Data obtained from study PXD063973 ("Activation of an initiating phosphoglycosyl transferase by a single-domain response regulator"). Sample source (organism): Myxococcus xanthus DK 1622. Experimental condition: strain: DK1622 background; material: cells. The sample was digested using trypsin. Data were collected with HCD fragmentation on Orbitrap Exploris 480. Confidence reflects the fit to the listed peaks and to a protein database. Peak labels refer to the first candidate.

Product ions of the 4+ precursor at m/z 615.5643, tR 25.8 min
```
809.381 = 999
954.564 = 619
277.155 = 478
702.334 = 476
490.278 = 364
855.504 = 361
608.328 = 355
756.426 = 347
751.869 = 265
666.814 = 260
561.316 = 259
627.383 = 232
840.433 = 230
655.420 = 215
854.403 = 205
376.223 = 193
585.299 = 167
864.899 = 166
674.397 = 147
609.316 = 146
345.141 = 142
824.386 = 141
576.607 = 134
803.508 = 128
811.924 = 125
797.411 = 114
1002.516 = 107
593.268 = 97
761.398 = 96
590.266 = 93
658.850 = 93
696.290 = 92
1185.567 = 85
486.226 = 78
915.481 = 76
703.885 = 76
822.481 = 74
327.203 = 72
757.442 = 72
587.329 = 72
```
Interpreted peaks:
608.328 y11++
658.850 y12++
486.226 b4
585.299 b5
854.403 b8
Peptide call: VRDDVPDGFAATPDEAPLHLPAR, probability 60%
Neutral mass: 2458.228 Da
Another precursor seems to contribute: YIVVEGPIGVGK, 2+, precursor 615.86. Ions: b2 277.155, b3 376.223, y7 627.383, y8 756.426, y10 954.564